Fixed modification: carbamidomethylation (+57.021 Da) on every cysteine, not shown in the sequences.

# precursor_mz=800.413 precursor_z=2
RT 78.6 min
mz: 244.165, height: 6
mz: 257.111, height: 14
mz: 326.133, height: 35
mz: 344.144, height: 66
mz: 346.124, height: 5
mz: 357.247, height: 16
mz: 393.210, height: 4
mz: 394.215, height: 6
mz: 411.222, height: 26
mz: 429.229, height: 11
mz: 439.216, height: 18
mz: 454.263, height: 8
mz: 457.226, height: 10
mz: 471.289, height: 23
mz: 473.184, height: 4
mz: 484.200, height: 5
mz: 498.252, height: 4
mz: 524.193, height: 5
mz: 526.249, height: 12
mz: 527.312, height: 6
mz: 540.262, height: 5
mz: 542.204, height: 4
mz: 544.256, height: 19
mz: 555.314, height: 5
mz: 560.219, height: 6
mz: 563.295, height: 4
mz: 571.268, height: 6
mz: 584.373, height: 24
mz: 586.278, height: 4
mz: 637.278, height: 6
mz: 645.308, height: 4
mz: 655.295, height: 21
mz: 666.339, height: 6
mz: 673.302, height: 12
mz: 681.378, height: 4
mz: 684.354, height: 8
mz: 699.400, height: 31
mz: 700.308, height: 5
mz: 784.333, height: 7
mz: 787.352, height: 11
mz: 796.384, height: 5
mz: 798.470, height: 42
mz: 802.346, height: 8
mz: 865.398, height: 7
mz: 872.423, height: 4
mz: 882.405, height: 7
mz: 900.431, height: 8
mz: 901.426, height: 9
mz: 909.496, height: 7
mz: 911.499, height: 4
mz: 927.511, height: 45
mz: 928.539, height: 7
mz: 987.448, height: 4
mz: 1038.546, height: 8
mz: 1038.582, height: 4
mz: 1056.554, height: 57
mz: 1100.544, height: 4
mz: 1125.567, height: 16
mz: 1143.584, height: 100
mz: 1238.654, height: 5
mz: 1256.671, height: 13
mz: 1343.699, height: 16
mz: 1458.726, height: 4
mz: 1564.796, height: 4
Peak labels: 244.165 -> y2; 357.247 -> y3; 454.263 -> y4-NH3; 471.289 -> y4; 584.373 -> y5; 699.400 -> y6; 784.333 -> b8-H2O; 798.470 -> y7; 802.346 -> b8
Candidate sequences:
* GPKMEGSDVDINIPK	0.90
Modified residues: none | Monoisotopic mass: 1598.7974 Da | Explained intensity: 19% | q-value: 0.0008 | Neutral mass: 1598.811 Da | Residues whose order the peaks leave open: G1-D8, P14-K15

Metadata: enzyme=trypsin. The instrument in this experiment was timsTOF Pro.